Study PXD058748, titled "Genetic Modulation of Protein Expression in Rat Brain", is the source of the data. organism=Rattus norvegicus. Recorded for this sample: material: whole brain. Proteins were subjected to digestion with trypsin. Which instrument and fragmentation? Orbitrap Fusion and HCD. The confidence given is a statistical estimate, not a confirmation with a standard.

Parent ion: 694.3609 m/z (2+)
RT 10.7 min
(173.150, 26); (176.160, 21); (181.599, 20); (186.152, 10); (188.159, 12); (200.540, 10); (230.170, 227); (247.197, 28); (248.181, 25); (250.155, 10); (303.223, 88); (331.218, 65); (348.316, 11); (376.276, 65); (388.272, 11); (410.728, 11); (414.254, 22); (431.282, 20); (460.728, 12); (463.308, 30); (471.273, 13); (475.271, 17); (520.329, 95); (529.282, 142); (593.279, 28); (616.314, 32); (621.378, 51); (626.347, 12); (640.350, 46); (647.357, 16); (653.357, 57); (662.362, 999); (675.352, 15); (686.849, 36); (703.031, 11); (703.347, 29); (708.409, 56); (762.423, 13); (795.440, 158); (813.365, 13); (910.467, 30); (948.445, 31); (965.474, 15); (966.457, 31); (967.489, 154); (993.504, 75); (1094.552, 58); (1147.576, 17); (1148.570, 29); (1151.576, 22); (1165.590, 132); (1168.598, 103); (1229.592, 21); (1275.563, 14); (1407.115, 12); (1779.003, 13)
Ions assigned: y1 +K[+229.1629] (376.276) | y2 +S (463.308) | y3 +G (520.329) | y4 +T (621.378) | y5 +S (708.409) | y6 +S (795.440) | y7 +D (910.467) | b1 +[+229.1629]-T (331.218) | b3 +M[+15.9949]D (593.279) | y8-64 (993.504) | b2-64 (414.254) | b3-64 (529.282) | b4-64 (616.314) | b5-64 (703.347) | b8-64 (948.445) | a1 (303.223) | parent-64(2+) (662.362) | cleaved tag (230.170)
Peptide matches:
- [+229.1629]-TM[+15.9949]DSSTGSK[+229.1629] (0.99)
PTMs: a TMT 6/10/11-plex tag on the N-terminus, oxidation on M2 and a TMT 6/10/11-plex tag on K9
Calculated mass: 1386.7066 Da
Precursor error: +0.4 ppm
Cleavages seen: 8 of 8
Neutral mass: 1386.707 Da
Order not fixed by the main ion series: none